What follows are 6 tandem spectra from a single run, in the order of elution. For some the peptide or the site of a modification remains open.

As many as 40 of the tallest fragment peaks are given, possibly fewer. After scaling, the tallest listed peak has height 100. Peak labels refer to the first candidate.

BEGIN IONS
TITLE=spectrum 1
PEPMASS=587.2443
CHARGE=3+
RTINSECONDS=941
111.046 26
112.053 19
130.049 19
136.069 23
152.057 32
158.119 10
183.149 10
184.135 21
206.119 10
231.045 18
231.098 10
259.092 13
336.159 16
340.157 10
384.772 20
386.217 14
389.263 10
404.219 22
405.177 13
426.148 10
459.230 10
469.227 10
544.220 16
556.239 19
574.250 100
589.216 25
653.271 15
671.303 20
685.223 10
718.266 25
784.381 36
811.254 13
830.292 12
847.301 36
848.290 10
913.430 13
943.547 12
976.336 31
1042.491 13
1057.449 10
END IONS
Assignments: no assignments
ID: unassigned

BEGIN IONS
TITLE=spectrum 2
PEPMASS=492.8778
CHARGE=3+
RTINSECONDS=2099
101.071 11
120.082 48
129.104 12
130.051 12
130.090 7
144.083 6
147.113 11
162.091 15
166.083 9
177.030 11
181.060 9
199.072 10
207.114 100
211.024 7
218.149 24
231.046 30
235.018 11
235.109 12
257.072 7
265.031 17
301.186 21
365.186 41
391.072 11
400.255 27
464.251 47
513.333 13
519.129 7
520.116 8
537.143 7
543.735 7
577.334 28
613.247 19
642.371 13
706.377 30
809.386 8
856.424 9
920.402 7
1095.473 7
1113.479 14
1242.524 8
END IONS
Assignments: {"immonium Q": 101.071, "immonium F": 120.082, "y(1)-H2O": 129.104, "y(1)": 147.113, "a(2)": 207.114, "y(2)": 218.149, "b(2)": 235.109, "y(3)-CH4SO": 301.186, "y(3)": 365.186, "y(4)-CH4SO": 400.255, "y(4)": 464.251, "internal QC(+305.07)": 537.143, "y(5)": 577.334, "y(8)-NH3(2+)": 613.247, "y(6)": 706.377, "y(8)": 1242.524}
ID: SFQC(+305.07)ELVM(+15.99)AK
Posterior probability: 0.75
Competing matches: none found

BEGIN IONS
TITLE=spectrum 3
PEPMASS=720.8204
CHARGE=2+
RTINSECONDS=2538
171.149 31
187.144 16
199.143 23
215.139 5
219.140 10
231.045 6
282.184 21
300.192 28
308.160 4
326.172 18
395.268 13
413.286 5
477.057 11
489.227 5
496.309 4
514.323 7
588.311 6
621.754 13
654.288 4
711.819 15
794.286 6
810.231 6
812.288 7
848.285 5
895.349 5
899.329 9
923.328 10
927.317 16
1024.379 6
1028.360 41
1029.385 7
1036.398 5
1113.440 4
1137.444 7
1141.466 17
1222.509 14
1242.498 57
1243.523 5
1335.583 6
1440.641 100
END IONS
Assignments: {"a(2)": 171.149, "internal TI-CO": 187.144, "b(2)": 199.143, "internal TI": 215.139, "b(3)-H2O": 282.184, "b(3)": 300.192, "b(4)-H2O": 395.268, "b(5)-H2O": 496.309, "b(5)": 514.323, "precursor-H2O(2+)": 711.819, "y(5)-H2O": 794.286, "y(5)": 812.288, "y(6)": 927.317, "y(7)": 1028.360, "y(8)": 1141.466, "b(9)": 1222.509, "y(9)": 1242.498, "b(10)": 1335.583, "precursor": 1440.641}
ID: VVTITDC(+305.07)GQLS
Posterior probability: 0.85
Competing matches: none found
Mods: glutathionylation on C7
Formula: C57H97N15O24S2

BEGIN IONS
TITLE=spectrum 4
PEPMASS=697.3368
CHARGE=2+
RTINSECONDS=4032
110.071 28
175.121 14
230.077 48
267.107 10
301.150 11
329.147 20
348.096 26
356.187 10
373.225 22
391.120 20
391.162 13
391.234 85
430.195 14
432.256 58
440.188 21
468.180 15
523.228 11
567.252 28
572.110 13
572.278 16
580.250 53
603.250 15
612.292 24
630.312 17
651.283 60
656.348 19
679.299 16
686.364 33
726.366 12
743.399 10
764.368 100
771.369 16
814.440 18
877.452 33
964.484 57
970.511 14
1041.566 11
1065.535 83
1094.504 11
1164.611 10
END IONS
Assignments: {"y(1)": 175.121, "b(2)": 230.077, "a(3)": 301.150, "b(3)": 329.147, "b(4)": 430.195, "y(4)": 523.228, "y(5)": 580.250, "b(6)-H2O": 612.292, "b(6)": 630.312, "y(6)": 651.283, "b(7)-NH3": 726.366, "b(7)": 743.399, "y(7)": 764.368, "b(8)": 814.440, "y(8)": 877.452, "y(9)": 964.484, "y(10)": 1065.535, "y(11)": 1164.611}
ID: N(+0.98)NVTSIIAGC(+57.02)TSR
Posterior probability: 0.55
Competing matches: NN(+0.98)VTSIIAGC(+57.02)TSR 0.45
Too few site-determining ions to place the modification firmly.

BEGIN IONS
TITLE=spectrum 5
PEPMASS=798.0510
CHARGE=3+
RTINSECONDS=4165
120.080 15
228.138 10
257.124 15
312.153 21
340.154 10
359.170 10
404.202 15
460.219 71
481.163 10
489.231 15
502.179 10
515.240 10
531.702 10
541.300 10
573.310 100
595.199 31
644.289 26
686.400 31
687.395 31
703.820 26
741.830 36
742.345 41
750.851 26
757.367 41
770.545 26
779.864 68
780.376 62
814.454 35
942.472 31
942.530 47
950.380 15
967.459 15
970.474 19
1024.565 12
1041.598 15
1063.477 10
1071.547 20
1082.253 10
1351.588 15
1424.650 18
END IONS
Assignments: {"internal QQ": 257.124, "b(3)-H2O": 312.153, "y(4)": 460.219, "internal VTC(+47.98)E": 481.163, "b(5)": 515.240, "y(5)": 573.310, "b(6)": 644.289, "y(6)": 686.400, "b(7)": 757.367, "y(7)": 814.454, "y(8)": 942.530, "b(9)": 970.474, "y(9)-NH3": 1024.565, "y(9)": 1041.598, "b(10)": 1071.547, "b(12)": 1351.588}
ID: DTLGQEINVTC(+47.98)EVQQLLGNNR
Posterior probability: 0.85
Competing matches: none found
Mods: trioxidation on C11
Formula: C96H162N30O39S

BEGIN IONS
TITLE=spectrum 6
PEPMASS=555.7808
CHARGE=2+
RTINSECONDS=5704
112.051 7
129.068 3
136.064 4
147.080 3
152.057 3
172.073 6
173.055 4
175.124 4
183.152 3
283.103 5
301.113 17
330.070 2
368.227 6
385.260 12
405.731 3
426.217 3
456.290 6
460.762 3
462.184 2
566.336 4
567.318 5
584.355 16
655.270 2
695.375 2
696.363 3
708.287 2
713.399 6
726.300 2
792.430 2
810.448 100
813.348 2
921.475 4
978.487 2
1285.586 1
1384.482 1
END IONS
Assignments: {"b(2)": 173.055, "b(3)-H2O": 283.103, "b(3)": 301.113, "y(3)-NH3": 368.227, "y(3)": 385.260, "y(7)(2+)": 405.731, "y(4)": 456.290, "y(5)-NH3": 567.318, "y(5)": 584.355, "b(6)": 655.270, "y(6)-H2O": 695.375, "y(6)-NH3": 696.363, "b(7)-H2O": 708.287, "y(6)": 713.399, "b(7)": 726.300, "y(7)-H2O": 792.430, "y(7)": 810.448, "y(8)-NH3": 921.475, "y(9)-NH3": 978.487}
ID: N(+0.98)GQPEQAPLR
Posterior probability: 0.98
Competing matches: none found
Mods: deamidation on N1
Formula: C46H75N15O17

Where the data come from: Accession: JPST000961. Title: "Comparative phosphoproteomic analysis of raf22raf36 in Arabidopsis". The origin of the sample is Arabidopsis thaliana. Phosphopeptide-enriched protein digests from Arabidopsis plants analysed by LC-MS/MS on a TripleTOF 5600. The proteins had been digested by trypsin. MS used: TripleTOF 5600.